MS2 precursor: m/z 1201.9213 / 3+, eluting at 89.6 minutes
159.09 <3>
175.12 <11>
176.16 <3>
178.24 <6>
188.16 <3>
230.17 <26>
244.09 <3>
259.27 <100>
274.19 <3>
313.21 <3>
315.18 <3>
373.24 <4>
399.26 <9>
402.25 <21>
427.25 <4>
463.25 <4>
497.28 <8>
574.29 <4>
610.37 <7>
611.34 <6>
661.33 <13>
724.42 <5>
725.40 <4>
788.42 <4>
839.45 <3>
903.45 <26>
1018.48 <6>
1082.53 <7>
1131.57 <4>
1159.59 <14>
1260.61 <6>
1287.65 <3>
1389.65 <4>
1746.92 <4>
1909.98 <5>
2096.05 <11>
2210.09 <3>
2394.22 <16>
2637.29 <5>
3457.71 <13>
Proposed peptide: (tmt)-M(ox)NM(ox)TINEDALNWYK(tmt)EELDLESGDQVR, very high, 99%
Mods: a TMT 6/10/11-plex tag on the N-terminus, oxidation on M1, oxidation on M3 and a TMT 6/10/11-plex tag on K14
Elemental formula: C148[13C]8H245N37[15N]2O54S2
Theoretical neutral mass: 3602.7275 Da
Precursor error: +4.1 ppm
Bonds covered: 15 of 25
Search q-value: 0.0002
Source protein: Pyruvate dehydrogenase inhibitor (pdhI, Q45063)
Taxon: Bacillus subtilis
Stretches of unproven order: M1-D8, A9-L10, L19-E20, G22-D23
Peaks accounted for: [(159.09, "immonium W"), (175.12, "y1"), (230.17, "cleaved tag"), (274.19, "y2"), (402.25, "y3"), (427.25, "b2-CH4SO"), (463.25, "a2"), (574.29, "y5"), (661.33, "y6"), (788.42, "b5-CH4SO"), (903.45, "y8"), (1018.48, "y9"), (1131.57, "y10"), (1260.61, "y11"), (1389.65, "y12"), (1746.92, "y13"), (1909.98, "y14"), (2096.05, "y15"), (2210.09, "y16"), (2394.22, "y18"), (2637.29, "b18-CH4SO")]

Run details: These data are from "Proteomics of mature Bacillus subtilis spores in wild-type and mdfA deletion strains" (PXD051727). Organism(s): Bacillus subtilis PY79. Experimental condition: strain: PY79; material: mature spores; extract: high pH reversed-phase peptide fraction; fraction: 2. Enzyme: trypsin. The measurements were made on Orbitrap Fusion.